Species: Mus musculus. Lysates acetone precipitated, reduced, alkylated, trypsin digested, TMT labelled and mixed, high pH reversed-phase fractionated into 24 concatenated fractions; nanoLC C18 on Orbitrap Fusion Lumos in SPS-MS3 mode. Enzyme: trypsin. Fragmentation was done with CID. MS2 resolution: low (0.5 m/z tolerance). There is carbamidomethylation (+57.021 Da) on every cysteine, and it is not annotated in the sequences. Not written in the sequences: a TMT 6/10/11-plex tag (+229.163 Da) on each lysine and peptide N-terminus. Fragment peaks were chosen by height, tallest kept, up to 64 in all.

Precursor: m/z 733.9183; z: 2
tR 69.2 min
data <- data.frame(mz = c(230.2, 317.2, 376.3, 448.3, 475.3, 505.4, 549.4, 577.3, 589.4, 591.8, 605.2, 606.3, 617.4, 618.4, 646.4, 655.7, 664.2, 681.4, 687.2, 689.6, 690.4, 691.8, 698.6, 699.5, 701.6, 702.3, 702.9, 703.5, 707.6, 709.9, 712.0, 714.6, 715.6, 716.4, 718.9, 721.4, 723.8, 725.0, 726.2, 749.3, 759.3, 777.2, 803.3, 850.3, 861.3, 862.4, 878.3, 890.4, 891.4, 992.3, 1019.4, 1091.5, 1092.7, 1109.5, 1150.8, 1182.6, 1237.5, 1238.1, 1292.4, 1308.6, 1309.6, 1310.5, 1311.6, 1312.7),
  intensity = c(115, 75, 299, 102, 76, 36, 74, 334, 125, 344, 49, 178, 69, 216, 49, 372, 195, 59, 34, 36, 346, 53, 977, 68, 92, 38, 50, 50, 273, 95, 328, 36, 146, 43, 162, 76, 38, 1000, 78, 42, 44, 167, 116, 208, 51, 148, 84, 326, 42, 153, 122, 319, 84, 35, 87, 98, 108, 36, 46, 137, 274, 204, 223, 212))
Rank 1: SMESITNVK
Estimated probability: 99%
Formula: C57[13C]8H113N13[15N]2O20S; Calculated mass: 1465.8216 Da; Error: +0.3 ppm; Explained intensity: 41%; Cleavages seen: 8 of 8; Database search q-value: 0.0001; Source protein: Zinc finger FYVE domain-containing protein (Zfyve9, A2A8R0); Location: 1259-1267; Observed mass: 1465.822 Da
Assignments: 317.2 (b1), 376.3 (y1), 448.3 (b2), 475.3 (y2), 549.4 (a3), 577.3 (b3), 589.4 (y3), 664.2 (b4), 690.4 (y4), 725.0 (p-H2O²⁺), 749.3 (a5), 759.3 (b5-H2O), 777.2 (b5), 803.3 (y5), 878.3 (b6), 890.4 (y6), 891.4 (y6+i), 992.3 (b7), 1019.4 (y7), 1091.5 (b8), 1092.7 (b8+i)